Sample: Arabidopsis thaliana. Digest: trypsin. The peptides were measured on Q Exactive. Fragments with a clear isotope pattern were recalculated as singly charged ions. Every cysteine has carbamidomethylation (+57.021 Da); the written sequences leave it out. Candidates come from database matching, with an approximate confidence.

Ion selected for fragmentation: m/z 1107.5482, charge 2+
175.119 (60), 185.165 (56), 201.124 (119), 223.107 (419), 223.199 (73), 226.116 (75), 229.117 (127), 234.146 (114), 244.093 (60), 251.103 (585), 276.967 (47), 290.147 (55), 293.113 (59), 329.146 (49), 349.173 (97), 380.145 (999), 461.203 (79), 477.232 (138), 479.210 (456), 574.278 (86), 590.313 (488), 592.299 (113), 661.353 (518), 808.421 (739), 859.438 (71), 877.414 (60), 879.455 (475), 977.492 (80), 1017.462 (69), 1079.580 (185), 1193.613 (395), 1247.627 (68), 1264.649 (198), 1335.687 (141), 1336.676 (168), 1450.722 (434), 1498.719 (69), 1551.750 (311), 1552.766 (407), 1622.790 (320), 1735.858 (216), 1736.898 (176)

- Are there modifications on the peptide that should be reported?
  No.

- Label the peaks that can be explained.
  234.146 y2, 349.173 y3, 477.232 y4, 590.313 y5, 661.353 y6, 808.421 y7, 879.455 y8, 1079.580 y10, 1193.613 y11, 1264.649 y12, 1335.687 y13, 1450.722 y14, 1551.750 y15, 1622.790 y16, 1735.858 y17, 251.103 b2, 380.145 b3, 479.210 b4, 592.299 b5, 1247.627 y12-NH3, 859.438 y17-H2O++, 461.203 b4-H2O, 574.278 b5-H2O, 223.107 a2, 201.124 SL internal, 229.117 EV internal, 244.093 QD internal, 293.113 YE internal, 1552.766 y15 isotope

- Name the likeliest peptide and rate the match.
  SYEVLATDAANSLAFALQDSK
Confidence: 99%

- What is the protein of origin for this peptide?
  Protein LPA3 (LPA3, Q8H0W0), residues 54 to 74 (other genes whose proteins hold it: 1).

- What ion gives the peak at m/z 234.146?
  The ion y2 gives the peak at m/z 234.146; it corresponds to the last 2 residues (SK), charge 1+.

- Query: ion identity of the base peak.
  m/z 380.145 is due to b3, that is, the first 3 residues (SYE), charge 1+.